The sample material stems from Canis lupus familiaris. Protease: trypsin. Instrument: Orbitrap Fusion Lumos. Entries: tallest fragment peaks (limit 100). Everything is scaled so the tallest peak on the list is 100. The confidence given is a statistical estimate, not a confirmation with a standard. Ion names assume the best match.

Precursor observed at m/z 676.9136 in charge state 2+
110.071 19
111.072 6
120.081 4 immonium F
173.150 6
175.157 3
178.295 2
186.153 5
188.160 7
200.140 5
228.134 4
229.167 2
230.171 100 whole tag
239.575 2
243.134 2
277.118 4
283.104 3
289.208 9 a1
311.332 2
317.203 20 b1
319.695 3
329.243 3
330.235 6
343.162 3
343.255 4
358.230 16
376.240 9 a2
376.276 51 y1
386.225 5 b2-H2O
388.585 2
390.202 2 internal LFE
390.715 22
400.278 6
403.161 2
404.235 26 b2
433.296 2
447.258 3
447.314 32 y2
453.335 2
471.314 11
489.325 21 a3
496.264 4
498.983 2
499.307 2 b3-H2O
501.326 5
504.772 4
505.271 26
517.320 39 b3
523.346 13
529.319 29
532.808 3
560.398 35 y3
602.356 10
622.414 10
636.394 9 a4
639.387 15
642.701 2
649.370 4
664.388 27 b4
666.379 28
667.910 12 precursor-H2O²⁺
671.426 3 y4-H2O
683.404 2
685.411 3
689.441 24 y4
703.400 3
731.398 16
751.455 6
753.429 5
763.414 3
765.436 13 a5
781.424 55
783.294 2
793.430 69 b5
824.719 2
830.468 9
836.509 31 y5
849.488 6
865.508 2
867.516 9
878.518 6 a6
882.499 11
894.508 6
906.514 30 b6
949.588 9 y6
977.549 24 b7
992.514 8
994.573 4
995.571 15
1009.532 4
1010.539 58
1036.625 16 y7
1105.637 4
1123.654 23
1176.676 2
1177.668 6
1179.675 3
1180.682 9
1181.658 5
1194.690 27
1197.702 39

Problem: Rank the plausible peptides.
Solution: [TMT6plex]-SSLFELAK[TMT6plex]
Confidence in the match: very high, 99%
Next best: none close

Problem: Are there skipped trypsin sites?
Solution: Zero.

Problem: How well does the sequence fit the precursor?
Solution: The calculated m/z equals 676.9131; accordingly, the error equals +0.7 ppm.

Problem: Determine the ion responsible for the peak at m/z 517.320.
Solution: The peak at m/z 517.320 is b3: the first 3 residues (SSL), charge 1+.